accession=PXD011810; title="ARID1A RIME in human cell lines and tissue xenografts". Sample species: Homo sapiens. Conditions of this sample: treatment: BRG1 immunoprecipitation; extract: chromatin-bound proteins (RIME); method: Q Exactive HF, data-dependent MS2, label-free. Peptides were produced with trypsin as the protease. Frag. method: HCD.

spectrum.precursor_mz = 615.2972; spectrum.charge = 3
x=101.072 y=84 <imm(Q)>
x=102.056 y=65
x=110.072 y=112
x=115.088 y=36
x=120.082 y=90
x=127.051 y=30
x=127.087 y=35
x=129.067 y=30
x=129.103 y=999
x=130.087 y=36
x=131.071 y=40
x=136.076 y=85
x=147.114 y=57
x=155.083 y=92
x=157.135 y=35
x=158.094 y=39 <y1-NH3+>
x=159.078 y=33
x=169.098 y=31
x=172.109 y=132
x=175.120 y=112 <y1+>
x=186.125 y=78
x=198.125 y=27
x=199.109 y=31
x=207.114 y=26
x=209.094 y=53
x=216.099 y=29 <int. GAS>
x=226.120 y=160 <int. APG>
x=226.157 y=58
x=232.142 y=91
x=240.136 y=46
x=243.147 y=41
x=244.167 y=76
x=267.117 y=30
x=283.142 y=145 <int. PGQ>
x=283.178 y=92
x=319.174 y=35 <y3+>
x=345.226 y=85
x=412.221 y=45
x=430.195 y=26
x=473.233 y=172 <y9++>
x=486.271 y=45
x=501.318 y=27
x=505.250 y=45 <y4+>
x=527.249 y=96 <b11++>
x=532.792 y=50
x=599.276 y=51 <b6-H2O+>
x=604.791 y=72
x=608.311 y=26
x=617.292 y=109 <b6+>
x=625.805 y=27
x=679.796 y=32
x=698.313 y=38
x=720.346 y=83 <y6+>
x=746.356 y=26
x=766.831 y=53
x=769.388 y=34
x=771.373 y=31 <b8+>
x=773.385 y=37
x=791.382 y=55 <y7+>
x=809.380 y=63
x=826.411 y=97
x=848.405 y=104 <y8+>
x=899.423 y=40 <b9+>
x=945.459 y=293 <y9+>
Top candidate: DSKSQAPGQPGASQWGSR
Estimated confidence: 99%
Could also be: nothing close
PTMs: none
Molecular formula: C76H118N26O28
Precursor mass error: +4.8 ppm
Explained intensity: 33%
Backbone bonds with an ion: 9 of 17
Neutral mass: 1842.870 Da
Residues whose order the peaks leave open: D1-A6, P7-G8, S13-Q14, G16-S17